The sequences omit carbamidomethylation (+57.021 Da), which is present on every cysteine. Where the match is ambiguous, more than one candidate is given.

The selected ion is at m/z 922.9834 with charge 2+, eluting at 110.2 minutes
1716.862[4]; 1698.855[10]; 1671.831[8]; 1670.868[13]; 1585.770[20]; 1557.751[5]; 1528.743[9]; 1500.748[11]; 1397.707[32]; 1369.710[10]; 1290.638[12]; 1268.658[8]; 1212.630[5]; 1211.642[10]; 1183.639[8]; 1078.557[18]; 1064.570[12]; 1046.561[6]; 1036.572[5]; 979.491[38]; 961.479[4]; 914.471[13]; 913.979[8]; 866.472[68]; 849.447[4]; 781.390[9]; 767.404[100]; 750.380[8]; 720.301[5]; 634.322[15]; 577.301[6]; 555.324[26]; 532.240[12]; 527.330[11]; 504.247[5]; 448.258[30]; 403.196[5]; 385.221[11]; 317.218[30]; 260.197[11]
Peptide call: RVEGLPDVPTFGEMGLK
Certainty: 99%
Mods: none
Monoisotopic mass: 1843.9502 Da
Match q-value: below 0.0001
From protein: Extra-cytoplasmic Solute Receptor protein (bug, Q1LR19)
Location: 230-246
Measured neutral mass: 1843.952 Da
Order not fixed by the main ion series: R1-E3, G4-L5, P6-D7, P9-T10
Peak labels: 260.20 -> y2+, 317.22 -> y3+, 385.22 -> b3+, 403.20 -> internal PTFG, 448.26 -> y4+, 527.33 -> a5+, 532.24 -> internal PTFGE, 555.32 -> b5+, 577.30 -> y5+, 634.32 -> y6+, 750.38 -> b7-NH3+, 767.40 -> b7+, 781.39 -> y7+, 849.45 -> b8-NH3+, 866.47 -> b8+, 913.98 -> precursor-H2O++, 914.47 -> precursor-NH3++, 961.48 -> y9-H2O+, 979.49 -> y9+, 1036.57 -> a10+, 1046.56 -> b10-H2O+, 1064.57 -> b10+, 1078.56 -> y10+, 1183.64 -> a11+, 1211.64 -> b11+, 1268.66 -> b12+, 1290.64 -> y12+, 1369.71 -> a13+, 1397.71 -> b13+, 1500.75 -> a14+, 1528.74 -> b14+, 1585.77 -> b15+, 1671.83 -> y16-NH3+, 1698.86 -> b16+

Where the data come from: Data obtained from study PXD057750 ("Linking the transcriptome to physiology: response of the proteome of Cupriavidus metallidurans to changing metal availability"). Organism of origin: Cupriavidus metallidurans CH34. Ultrasonication, ultracentrifugation into soluble and membrane fractions, SP3 digestion with trypsin/Lys-C, C18 cleanup; 180 min nanoLC gradient, Orbitrap Exploris 480 with FAIMS, label-free. Experimental condition: medium: Tris-buffered mineral salt medium with sodium gluconate. Digestion: trypsin. Instrument: Orbitrap Exploris 480, HCD.